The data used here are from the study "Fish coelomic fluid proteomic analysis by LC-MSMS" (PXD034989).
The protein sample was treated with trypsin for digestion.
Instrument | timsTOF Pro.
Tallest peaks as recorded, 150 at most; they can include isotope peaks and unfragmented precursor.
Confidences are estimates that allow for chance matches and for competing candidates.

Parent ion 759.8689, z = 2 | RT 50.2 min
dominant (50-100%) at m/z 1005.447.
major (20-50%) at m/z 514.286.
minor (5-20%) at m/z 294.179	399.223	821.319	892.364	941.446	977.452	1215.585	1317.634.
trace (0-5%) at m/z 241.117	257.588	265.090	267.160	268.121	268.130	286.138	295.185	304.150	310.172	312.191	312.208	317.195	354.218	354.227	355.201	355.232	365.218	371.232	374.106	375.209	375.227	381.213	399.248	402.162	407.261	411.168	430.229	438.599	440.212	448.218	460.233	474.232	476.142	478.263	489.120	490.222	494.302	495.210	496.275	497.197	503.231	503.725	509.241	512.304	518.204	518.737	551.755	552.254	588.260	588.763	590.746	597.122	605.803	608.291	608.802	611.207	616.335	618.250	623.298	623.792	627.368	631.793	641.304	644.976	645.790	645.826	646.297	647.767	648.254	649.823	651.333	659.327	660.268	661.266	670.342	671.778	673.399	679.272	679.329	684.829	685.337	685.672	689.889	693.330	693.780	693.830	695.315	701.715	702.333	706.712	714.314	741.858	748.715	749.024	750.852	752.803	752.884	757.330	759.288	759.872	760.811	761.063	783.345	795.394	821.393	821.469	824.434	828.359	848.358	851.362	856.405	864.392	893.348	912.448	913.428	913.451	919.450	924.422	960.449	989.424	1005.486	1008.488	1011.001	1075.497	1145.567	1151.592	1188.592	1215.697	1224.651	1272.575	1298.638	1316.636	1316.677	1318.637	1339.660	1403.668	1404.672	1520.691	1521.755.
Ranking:
  RIC(+57.02)EM(+15.99)DAIPITSP - 0.99
Modified residues: carbamidomethylation on C3 and oxidation on M5; Molecular formula: C63H107N17O22S2; Theoretical neutral mass: 1517.7218 Da; Mass error: +1.0 ppm; Bonds covered: 7 of 12; Order not fixed by the main ion series: R1-D6
Explained peaks: y3 at 304.150, y5 at 514.286, y6 at 627.368, b6 at 821.319, b6^2 at 411.168, b7 at 892.364, b8 at 1005.447, b8^2 at 503.231, b9^2 at 551.755, b10 at 1215.585, b10^2 at 608.291, b11 at 1316.636, b12 at 1403.668, b12^2 at 702.333, y3-18 at 286.138, y4-18 at 399.223, y5-18 at 496.275, b6-64 at 757.330, b6-18^2 at 402.162, b8-64 at 941.446, b10-64 at 1151.592, b12-64 at 1339.660, b12-18^2 at 693.330, b12-17^2 at 693.830, a8 at 977.452, prec^2 at 759.872, int(PIT-18) at 294.179, int(PIT) at 312.191, b12 13C at 1404.672